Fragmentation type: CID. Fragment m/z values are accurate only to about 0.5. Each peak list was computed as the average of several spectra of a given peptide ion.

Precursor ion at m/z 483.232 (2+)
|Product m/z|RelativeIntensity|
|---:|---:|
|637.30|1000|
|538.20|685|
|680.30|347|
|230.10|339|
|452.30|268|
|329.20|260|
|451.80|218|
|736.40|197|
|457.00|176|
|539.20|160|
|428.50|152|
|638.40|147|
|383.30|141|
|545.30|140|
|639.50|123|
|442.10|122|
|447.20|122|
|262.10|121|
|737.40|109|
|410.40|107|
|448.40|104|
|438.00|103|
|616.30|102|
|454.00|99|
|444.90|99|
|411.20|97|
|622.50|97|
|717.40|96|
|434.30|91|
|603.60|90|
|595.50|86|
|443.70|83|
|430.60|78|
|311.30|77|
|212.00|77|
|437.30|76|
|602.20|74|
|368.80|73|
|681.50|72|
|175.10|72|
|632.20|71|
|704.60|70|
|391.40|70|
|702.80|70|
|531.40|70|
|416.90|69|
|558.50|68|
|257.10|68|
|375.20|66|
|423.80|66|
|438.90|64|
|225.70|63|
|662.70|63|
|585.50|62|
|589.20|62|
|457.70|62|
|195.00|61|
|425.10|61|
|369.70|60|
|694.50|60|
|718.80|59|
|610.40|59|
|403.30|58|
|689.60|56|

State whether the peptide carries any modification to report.
The answer is no.

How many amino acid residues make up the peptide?
8 amino acid residues.

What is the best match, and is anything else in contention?
- DNVVFEDK: confident, 98%

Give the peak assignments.
262.10 is y2 | 538.20 is y4 | 637.30 is y5 | 736.40 is y6 | 230.10 is b2 | 329.20 is b3 | 212.00 is b2-H2O | 539.20 is y4 isotope | 638.40 is y5 isotope | 737.40 is y6 isotope